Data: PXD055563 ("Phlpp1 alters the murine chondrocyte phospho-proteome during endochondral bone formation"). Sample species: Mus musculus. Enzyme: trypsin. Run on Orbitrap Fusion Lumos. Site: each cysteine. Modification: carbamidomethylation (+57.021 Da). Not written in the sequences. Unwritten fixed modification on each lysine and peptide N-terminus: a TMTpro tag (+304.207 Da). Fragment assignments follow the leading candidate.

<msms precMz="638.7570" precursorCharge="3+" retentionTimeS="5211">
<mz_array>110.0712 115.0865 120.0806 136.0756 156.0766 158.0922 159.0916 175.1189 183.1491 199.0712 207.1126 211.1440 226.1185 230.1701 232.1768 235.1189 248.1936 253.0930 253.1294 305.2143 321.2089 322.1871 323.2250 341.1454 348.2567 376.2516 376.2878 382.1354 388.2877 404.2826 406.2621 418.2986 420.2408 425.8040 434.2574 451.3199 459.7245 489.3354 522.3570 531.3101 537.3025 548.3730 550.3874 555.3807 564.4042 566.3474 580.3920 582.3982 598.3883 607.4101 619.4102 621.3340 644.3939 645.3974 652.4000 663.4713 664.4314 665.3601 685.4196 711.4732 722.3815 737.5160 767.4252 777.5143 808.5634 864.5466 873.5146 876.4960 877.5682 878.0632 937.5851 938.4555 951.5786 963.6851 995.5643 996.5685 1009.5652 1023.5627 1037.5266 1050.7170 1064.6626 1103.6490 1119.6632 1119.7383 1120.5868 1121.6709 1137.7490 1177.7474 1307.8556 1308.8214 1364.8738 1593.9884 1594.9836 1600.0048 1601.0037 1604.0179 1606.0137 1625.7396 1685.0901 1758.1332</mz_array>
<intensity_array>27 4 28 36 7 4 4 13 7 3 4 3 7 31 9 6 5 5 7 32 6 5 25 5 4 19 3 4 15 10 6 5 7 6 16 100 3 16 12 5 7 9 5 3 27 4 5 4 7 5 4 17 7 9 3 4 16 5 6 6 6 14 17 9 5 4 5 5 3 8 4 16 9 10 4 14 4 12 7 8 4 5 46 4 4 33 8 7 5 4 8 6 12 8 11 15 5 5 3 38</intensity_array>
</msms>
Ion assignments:
ion	m/z
y1	451.32
y2	550.39
y3	607.41
y4	664.43
y5	777.51
y6	864.55
y7	951.58
y8	1064.66
y9	1177.75
b1	737.52
b2^2	425.80
b3	963.69
b4	1050.72
b5	1137.75
b7	1307.86
b8	1364.87
b5-H2O	1119.74
whole tag	305.21
Candidates:
- KLLSSLGGVK (99%)
Mods: only the fixed ones | Theoretical neutral mass: 1913.2495 Da | Precursor mass error: -0.2 ppm | Bond coverage: 9 of 9 | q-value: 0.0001 | From protein: Stalled ribosome sensor GCN1 (Gcn1, E9PVA8) | Organism: Mus musculus | Precursor neutral mass: 1913.249 Da | Order not shown by the fragments: none